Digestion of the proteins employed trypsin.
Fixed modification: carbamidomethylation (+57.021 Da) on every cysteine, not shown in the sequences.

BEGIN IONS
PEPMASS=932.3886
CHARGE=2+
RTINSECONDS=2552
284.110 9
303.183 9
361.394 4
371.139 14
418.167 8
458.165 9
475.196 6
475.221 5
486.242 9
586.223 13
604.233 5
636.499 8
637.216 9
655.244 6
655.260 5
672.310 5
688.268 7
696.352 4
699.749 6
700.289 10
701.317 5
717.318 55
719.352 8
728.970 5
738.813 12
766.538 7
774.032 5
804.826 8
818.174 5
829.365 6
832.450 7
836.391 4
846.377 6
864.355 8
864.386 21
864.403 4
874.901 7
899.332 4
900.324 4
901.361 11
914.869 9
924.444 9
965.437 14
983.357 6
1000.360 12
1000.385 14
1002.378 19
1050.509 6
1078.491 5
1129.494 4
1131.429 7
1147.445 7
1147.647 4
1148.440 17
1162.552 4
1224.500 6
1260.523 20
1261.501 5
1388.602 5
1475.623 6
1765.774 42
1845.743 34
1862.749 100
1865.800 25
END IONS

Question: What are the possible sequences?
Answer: DSWSQLFTEDS[+79.9663]QGQR
Confidence: 0.99

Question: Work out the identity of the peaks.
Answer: 717.32 [b6], 864.39 [b7], 1260.52 [y10], 371.14 [b3-H2O], 1000.39 [y8], 965.44 [b8], 586.22 [b5-H2O], 700.29 [b6-NH3], 458.17 [b4-H2O], 303.18 [y2], 1147.45 [y9], 983.36 [y8-NH3], 846.38 [b7-H2O], 1475.62 [y12], 655.26 [y5], 604.23 [b5], 672.31 [y6-H3PO4], 1388.60 [y11], 836.39 [a7], 1162.55 [y10-H3PO4], 899.33 [y7]